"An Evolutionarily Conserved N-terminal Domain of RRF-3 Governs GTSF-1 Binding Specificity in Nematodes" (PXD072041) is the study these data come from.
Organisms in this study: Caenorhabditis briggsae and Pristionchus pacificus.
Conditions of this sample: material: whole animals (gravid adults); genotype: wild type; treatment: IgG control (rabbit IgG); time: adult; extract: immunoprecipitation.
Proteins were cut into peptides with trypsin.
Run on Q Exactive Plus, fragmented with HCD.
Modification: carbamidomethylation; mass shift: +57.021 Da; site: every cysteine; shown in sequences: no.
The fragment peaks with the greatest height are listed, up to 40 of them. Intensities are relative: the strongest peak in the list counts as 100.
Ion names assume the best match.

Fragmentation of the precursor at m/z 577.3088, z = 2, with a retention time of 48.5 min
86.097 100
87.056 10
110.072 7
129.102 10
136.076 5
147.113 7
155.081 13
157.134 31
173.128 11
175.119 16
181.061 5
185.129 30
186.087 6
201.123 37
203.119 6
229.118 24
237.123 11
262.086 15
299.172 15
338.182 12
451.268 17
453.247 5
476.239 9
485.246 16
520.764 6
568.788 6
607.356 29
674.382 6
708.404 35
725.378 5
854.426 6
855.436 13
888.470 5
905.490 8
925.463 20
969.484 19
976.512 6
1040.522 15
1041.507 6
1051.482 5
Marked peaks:
175.119: y1+ +R
338.182: y2+ +Y
451.268: y3+ +L
607.356: y5+ +GV
708.404: y6+ +T
855.436: y7+ +M(ox)
969.484: y8+ +N
485.246: y8++
1040.522: y9+ +A
520.764: y9++
185.129: b2+ +IA
299.172: b3+ +N
905.490: y8-CH4SO+
453.247: y8-CH4SO++
476.239: y8-H2O++
157.134: a2+
568.788: parent-NH3++
186.087: int AN
262.086: int NM(ox)
86.097: imm. L/I
87.056: imm. N
136.076: imm. Y
Assignment: IANM(ox)TGVLYR 0.99
Chemical formula: C50H84N14O15S; Error: +6.0 ppm; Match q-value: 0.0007; From protein: Asg-2 (WBGene00108326, A0A454XMT6); Position in protein: 12-21; Precursor neutral mass: 1152.603 Da